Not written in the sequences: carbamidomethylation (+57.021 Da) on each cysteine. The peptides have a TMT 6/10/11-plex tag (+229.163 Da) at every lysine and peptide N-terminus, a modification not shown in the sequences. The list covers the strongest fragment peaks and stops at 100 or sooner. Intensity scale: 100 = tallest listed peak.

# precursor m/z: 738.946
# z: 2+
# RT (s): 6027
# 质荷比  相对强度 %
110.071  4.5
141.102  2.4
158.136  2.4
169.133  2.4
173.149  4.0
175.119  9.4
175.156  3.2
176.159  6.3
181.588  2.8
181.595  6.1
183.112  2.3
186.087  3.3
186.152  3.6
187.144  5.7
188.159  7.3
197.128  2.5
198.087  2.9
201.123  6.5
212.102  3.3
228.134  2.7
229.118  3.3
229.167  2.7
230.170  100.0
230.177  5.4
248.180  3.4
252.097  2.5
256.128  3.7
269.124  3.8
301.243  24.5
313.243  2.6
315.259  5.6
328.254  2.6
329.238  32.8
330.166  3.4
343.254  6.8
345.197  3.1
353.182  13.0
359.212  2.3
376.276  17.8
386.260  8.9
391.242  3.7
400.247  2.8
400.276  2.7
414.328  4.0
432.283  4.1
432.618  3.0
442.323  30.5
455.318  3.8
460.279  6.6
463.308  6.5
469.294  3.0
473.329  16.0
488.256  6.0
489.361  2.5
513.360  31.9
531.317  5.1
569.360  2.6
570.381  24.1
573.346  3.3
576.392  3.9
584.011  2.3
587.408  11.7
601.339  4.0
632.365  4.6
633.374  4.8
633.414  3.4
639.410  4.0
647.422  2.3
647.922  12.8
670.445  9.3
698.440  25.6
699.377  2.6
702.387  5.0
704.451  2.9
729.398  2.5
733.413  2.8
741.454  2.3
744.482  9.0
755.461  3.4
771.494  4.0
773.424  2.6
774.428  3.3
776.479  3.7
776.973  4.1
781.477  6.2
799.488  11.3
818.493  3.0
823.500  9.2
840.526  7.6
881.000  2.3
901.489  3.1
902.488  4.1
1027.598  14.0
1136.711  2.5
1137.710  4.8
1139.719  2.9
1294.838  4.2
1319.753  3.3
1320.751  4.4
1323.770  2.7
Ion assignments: 376.276 (y1 +K) | 489.361 (y2 +L) | 576.392 (y3 +S) | 744.482 (y5 +PA) | 329.238 (b1 +V) | 460.279 (b2 +M) | 531.317 (b3 +A) | 632.365 (b4 +T) | 733.413 (b5 +T) | 301.243 (a1) | 432.283 (a2) | 230.170 (intact tag)
Shortlist: {"VMATTPASLK": "99%"}
PTMs: only the fixed ones | Molecular formula: C60[13C]8H119N13[15N]2O18S | Bonds covered: 8 of 9 | Measured neutral mass: 1475.877 Da
Likely interfering peptide: VLAGQTLDINM(ox)AGEPKPNRPK/4 at m/z 738.93, with 442.323 (b2) | 473.329 (y2) | 513.360 (b3) | 570.381 (b4) | 698.440 (b5) | 799.488 (b6) | 840.526 (y5) | 1027.598 (b8) | 1294.838 (y7)

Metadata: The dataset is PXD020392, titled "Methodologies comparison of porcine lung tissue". organism=Sus scrofa domesticus. The study compares lung proteomes of control pigs and pigs that breathed hydrogen sulfide, using this as a test case for MS2, SPS-MS3 and real-time-search MS3 acquisition of TMT-labelled peptides. All conditions are pooled in one TMT 11-plex, so each run holds a mix of control and H2S samples and differs only in acquisition method. Sample conditions: material: lung tissue; tmt mix: control and hydrogen sulfide inhalation lung samples; fraction: fraction 4. Enzyme used for proteolysis: trypsin. MS instrument: Orbitrap Fusion Lumos | fragmentation: HCD.